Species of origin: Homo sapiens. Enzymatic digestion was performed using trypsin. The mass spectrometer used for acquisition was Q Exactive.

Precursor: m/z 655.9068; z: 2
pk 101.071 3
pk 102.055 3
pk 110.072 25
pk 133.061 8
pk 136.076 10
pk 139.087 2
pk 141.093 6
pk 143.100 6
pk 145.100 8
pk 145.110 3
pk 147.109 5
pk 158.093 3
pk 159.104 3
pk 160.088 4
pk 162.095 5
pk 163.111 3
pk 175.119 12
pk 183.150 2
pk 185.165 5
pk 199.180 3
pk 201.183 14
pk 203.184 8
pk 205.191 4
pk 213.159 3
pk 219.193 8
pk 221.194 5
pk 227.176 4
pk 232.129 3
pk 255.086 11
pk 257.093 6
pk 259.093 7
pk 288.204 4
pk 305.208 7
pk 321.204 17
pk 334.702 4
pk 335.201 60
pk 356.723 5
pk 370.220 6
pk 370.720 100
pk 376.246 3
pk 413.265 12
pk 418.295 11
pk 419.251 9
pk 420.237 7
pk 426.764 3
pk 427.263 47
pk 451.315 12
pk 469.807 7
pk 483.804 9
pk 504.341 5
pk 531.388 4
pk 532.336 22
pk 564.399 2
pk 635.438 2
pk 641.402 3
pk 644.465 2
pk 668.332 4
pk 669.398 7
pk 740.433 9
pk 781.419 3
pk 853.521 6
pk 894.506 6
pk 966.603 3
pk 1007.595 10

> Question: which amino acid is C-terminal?
The residue is asparagine (N).

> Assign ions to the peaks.
b4++ 370.72
b5++ 427.26
immonium H 110.07
b2 532.34
b6++ 483.80
b4 740.43
b1 419.25
y1 133.06
b3 669.40
b5 853.52
a2 504.34
int(LV-CO) 185.17
int(LI) 227.18
int(LI-CO) 199.18
int(LV) 213.16
b6 966.60
y2 232.13
a3 641.40

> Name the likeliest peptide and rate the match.
[+304.2054]-NLHALILVN
Probability correct: 0.99

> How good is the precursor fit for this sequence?
That is an error of -2.6 ppm, since the calculated m/z is 655.9085.